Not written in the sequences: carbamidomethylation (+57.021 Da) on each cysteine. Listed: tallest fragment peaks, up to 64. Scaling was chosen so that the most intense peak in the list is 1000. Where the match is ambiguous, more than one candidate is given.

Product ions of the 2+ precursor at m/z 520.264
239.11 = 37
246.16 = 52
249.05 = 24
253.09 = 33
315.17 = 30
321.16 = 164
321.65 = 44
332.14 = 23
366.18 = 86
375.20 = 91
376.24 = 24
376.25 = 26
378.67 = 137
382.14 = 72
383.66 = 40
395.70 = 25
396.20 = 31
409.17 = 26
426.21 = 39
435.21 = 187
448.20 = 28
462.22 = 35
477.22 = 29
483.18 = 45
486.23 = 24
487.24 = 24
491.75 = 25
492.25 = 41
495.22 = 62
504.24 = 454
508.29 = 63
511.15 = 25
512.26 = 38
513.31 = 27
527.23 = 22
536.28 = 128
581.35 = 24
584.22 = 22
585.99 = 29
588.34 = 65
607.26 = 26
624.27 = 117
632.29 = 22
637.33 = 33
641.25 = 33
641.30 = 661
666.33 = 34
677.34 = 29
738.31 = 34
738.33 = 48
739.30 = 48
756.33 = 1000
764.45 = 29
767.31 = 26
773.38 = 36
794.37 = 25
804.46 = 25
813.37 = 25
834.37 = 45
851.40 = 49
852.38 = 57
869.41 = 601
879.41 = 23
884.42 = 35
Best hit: GILDHEEAR [confident, 99%]
Elemental formula: C43H70N14O16 | Bonds covered: 7 of 8 | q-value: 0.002 | Residues whose order the peaks leave open: A8-R9
Identified fragments: 246.16 -> y2 | 253.09 -> internal DH | 321.16 -> y5²⁺ | 366.18 -> internal LDH | 375.20 -> y3 | 378.67 -> y6²⁺ | 382.14 -> internal DHE | 426.21 -> y7-H2O²⁺ | 435.21 -> y7²⁺ | 486.23 -> y4-H2O | 491.75 -> y8²⁺ | 495.22 -> internal LDHE | 504.24 -> y4 | 536.28 -> b5 | 624.27 -> y5-NH3 | 641.30 -> y5 | 738.31 -> y6-H2O | 739.30 -> y6-NH3 | 756.33 -> y6 | 794.37 -> b7 | 851.40 -> y7-H2O | 852.38 -> y7-NH3 | 869.41 -> y7

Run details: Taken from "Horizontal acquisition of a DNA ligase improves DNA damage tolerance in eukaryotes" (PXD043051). Sampled organism(s): Adineta vaga. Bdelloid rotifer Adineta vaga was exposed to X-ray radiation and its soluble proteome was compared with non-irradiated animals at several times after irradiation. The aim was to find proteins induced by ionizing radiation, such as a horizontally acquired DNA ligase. For digestion, trypsin was used. The measurements were made on timsTOF Pro.